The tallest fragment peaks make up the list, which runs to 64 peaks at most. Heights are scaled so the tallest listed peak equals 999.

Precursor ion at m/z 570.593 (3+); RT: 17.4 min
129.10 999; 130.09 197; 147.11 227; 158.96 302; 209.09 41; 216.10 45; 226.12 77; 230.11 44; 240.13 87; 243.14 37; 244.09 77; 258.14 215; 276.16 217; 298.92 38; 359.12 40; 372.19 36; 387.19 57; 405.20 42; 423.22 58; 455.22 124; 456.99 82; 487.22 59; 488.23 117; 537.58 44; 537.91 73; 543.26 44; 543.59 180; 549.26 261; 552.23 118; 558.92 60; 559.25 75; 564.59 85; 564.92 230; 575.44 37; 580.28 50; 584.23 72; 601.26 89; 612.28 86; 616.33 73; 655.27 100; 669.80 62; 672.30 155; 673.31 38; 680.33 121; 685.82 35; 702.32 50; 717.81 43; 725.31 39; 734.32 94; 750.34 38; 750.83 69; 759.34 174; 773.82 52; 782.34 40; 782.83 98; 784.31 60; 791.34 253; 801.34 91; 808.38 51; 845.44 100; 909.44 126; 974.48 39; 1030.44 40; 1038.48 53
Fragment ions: y1 +K = 147.11 | y2 +E = 276.16 | y3 +E = 405.20 | y4 +M(+15.99) = 552.23 | y5 +K = 680.33 | y6 +Q = 808.38 | y7 +T = 909.44 | y7(2+) = 455.22 | y8 +E = 1038.48 | y10(2+) +NA = 612.28 | y11(2+) +D = 669.80 | y12(2+) +E = 734.32 | y13(2+) +N = 791.34 | b2 +KN = 243.14 | b3 +E = 372.19 | b4 +D = 487.22 | b5 +N = 601.26 | b6 +A = 672.30 | b7 +E = 801.34 | b9 +TQ = 1030.44 | b12(2+) +KM(+15.99)E = 717.81 | b13(2+) +E = 782.34 | y1-H2O = 129.10 | y1-NH3 = 130.09 | y2-H2O = 258.14 | y3-H2O = 387.19 | y4-CH4SO = 488.23 | y5-CH4SO = 616.33 | y7-CH4SO = 845.44 | y7-CH4SO(2+) = 423.22 | y8-CH4SO = 974.48 | y10-CH4SO(2+) = 580.28 | y12-CH4SO(2+) = 702.32 | y12-H2O(2+) = 725.31 | y13-CH4SO(2+) = 759.34 | y13-NH3(2+) = 782.83 | b2-NH3 = 226.12 | b5-NH3 = 584.23 | b6-NH3 = 655.27 | b7-NH3 = 784.31 | b13-NH3(2+) = 773.82 | precursor-CH4SO(3+) = 549.26 | precursor-H2O(3+) = 564.59 | precursor-NH3(3+) = 564.92 | internal-NE-CO = 216.10 | internal-TQ = 230.11 | internal-NE = 244.09 | internal-NED = 359.12
Assignment: KNEDNAETQKM(+15.99)EEK (prob. 0.99)
Modified residues: oxidation on M11
Elemental formula: C67H112N20O30S
Calculated monoisotopic mass: 1708.7574 Da
Matched intensity: 82%
Backbone bonds with an ion: 13 of 13

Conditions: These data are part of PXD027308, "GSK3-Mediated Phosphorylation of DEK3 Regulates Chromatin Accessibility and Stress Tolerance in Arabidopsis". The sample is from Arabidopsis thaliana. The study asks how GSK3 (ASKβ/AtSK31)-mediated phosphorylation of the chromatin protein DEK3 at T313 changes nuclear DEK3 protein complexes in Arabidopsis. GFP immunoprecipitations from cross-linked nuclear extracts of seedlings expressing wild-type DEK3-GFP, phospho-null T313A or phospho-mimic T313D DEK3-GFP were compared with untagged Col-0 controls, in three batches. The digestion used trypsin. Recorded with HCD fragmentation (instrument: Q Exactive).